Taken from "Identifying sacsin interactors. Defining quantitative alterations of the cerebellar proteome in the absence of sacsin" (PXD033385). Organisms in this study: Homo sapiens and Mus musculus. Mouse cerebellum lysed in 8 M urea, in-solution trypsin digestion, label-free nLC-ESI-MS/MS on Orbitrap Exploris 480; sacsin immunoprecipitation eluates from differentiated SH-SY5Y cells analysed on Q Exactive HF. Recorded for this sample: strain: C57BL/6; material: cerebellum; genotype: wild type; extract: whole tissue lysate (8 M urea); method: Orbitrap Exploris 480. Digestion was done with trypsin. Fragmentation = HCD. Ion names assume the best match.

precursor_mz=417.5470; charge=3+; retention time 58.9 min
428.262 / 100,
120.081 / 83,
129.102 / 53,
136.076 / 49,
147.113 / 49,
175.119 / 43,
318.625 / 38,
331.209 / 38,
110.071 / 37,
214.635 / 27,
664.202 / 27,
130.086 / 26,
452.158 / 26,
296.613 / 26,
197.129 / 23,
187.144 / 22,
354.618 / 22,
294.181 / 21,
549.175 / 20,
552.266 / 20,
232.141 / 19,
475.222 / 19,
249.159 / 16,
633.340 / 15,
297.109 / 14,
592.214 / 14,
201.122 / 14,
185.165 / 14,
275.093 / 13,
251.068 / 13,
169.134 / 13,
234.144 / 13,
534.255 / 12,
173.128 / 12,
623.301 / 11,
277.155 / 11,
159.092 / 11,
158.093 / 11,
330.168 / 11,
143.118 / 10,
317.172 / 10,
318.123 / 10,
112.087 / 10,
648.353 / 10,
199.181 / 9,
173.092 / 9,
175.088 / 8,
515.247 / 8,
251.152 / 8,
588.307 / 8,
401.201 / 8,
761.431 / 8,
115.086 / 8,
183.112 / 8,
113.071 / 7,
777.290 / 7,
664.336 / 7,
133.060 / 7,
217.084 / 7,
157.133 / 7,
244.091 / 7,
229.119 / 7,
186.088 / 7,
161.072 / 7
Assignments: y1 at 147.113 | y2 at 294.181 | y4 at 552.266 | y5 at 623.301 | b2 at 217.084 | b3 at 330.168 | b4 at 401.201 | b5 at 515.247 | y1-H2O at 129.102 | y1-NH3 at 130.086 | y2-NH3 at 277.155 | y4-H2O at 534.255 | imm F at 120.081
Peptide matches: {"TDIANLAEEFK": "very high"}
Modified residues: none
Formula: C55H87N13O20
Calculated mass: 1249.6190 Da
Error: +0.1 ppm
Explained intensity: 26%
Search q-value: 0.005
Source protein: Aconitate hydratase, mitochondrial (Aco2, Q99KI0)
Position in protein: 313-323
Taxon: Mus musculus
Measured neutral mass: 1249.619 Da
Order taken from the database: T1-D2